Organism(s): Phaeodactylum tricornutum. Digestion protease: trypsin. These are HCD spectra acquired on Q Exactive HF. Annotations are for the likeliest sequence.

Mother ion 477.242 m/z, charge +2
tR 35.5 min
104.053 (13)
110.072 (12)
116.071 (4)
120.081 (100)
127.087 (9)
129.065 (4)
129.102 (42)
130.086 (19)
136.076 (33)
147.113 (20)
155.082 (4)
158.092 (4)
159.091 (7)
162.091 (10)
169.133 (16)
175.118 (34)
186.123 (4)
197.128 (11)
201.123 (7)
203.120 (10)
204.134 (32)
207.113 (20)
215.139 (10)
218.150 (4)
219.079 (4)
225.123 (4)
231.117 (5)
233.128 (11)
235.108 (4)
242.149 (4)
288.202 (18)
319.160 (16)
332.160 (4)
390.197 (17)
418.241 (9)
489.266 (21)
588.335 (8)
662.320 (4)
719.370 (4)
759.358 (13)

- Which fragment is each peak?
  147.113 (y1 +K); 204.134 (y2 +G); 319.160 (y3 +D); 390.197 (y4 +A); 489.266 (y5 +V); 588.335 (y6 +V); 719.370 (y7 +M); 235.108 (b2 +FS); 129.102 (y1-H2O); 130.086 (y1-NH3); 186.123 (y2-H2O); 207.113 (a2); 203.120 (int(MV-CO)); 219.079 (int(SM)); 231.117 (int(MV)); 104.053 (imm. M); 120.081 (imm. F)

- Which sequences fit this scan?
  FSMVVADGK
Conf.: 99%

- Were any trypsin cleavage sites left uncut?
  None were missed.

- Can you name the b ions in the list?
  b2.

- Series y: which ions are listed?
  y1, y2, y3, y4, y5, y6 and y7.

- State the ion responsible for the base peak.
  The annotation at m/z 120.081 is imm. F, which stands for the immonium ion of phenylalanine.